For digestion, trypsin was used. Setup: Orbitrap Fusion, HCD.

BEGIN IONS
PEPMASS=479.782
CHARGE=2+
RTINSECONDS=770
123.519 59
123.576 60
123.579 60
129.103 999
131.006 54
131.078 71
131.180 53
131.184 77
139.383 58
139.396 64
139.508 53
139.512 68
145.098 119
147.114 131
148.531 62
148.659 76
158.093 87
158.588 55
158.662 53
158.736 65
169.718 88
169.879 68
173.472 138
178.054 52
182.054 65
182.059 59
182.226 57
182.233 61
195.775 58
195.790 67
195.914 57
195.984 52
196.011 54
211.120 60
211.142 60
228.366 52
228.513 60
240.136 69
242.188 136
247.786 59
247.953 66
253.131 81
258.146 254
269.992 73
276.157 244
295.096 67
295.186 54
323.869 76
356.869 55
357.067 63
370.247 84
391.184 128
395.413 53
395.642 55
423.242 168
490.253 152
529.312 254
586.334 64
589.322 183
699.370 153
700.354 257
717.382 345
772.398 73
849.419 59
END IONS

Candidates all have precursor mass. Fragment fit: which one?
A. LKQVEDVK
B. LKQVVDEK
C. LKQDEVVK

Selected: B, LKQVVDEK.

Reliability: 99%
Assigned peaks: 147.114 is y1 | 276.157 is y2 | 391.184 is y3 | 490.253 is y4 | 589.322 is y5 | 717.382 is y6 | 423.242 is y7++ | 242.188 is b2 | 370.247 is b3 | 129.103 is y1-H2O | 258.146 is y2-H2O | 699.370 is y6-H2O | 700.354 is y6-NH3